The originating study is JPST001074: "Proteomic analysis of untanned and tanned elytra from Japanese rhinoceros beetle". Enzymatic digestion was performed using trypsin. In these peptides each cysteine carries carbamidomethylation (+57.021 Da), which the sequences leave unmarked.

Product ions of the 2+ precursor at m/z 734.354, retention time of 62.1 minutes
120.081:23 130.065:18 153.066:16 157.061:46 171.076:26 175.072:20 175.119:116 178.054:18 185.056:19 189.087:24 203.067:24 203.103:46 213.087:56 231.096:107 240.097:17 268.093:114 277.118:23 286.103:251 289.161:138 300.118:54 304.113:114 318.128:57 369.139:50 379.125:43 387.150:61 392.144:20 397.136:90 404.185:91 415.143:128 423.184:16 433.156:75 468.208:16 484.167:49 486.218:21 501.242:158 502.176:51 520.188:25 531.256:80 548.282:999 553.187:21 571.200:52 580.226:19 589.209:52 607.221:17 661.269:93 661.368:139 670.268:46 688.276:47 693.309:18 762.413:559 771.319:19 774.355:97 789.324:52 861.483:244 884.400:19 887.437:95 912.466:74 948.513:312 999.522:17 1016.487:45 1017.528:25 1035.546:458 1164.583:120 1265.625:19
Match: N[Deamidated]STESSVTIPFER
Chance of being right: 0.99
Modifications: deamidation on N1 | Formula: C62H98N16O25 | Calculated monoisotopic mass: 1466.6889 Da | Intensity explained: 73% | Cleavages seen: 9 of 12
Fragment matches: {"548.282": "y4", "762.413": "y6", "1035.546": "y9", "948.513": "y8", "286.103": "b3-H2O", "861.483": "y7", "661.368": "y5", "415.143": "b4-H2O", "1164.583": "y10", "175.119": "y1", "304.113": "b3", "231.096": "TE internal", "531.256": "y4-NH3", "433.156": "b4", "318.128": "STE internal", "213.087": "TE-H2O internal", "300.118": "STE-H2O internal", "589.209": "b6-H2O", "789.324": "b8-H2O", "502.176": "b5-H2O", "688.276": "b7-H2O", "203.103": "TE-CO internal", "171.076": "ST-H2O internal", "1017.528": "y9-H2O", "520.188": "b5", "189.087": "ST internal", "203.067": "b2", "120.081": "imm(F)", "277.118": "FE internal", "175.072": "a2", "1265.625": "y11", "185.056": "b2-H2O", "607.221": "b6"}